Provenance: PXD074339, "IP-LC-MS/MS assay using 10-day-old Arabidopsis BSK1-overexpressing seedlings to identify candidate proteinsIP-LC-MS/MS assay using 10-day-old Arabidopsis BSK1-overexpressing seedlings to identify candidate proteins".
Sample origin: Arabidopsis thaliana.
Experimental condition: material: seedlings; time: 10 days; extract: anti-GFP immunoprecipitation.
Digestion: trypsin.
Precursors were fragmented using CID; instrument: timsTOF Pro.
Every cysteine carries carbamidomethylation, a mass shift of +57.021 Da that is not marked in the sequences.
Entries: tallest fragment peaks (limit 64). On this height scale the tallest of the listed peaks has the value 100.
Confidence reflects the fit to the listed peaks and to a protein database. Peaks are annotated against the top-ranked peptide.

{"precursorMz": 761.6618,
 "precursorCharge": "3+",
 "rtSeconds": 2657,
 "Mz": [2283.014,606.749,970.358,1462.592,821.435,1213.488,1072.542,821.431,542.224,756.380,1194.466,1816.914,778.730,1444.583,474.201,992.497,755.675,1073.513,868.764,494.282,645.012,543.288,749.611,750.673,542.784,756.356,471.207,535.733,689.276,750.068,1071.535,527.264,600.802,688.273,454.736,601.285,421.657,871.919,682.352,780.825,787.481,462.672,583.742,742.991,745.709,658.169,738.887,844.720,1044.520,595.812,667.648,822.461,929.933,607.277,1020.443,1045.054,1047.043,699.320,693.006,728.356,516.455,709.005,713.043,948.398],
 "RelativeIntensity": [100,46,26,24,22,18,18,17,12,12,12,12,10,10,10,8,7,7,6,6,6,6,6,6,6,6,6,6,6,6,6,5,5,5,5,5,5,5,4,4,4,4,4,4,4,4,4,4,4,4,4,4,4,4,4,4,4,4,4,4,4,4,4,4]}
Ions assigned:
ion	m/z
y(8)(2+)	454.736
y(9)-H2O(2+)	527.264
b(9)(2+)	542.224
y(10)(2+)	600.802
b(10)(2+)	606.749
b(11)(2+)	688.273
prec-H2O(3+)	755.675
y(7)	821.431
b(8)	970.358
y(17)(2+)	1020.443
y(9)	1071.535
b(10)-H2O	1194.466
b(12)-H2O	1444.583
b(12)	1462.592
prec	2283.014
Call: KDDDHDDELEYSPFMGIEK [90%]
Mods: none | Theoretical neutral mass: 2281.9685 Da | Error: -2.2 ppm | Share of listed intensity explained: 49% | Bond coverage: 6 of 18 | Source protein: Coatomer subunit gamma (At4g34450, Q0WW26) | Residues: 8-26 | Organism: Arabidopsis thaliana | Precursor neutral mass: 2281.964 Da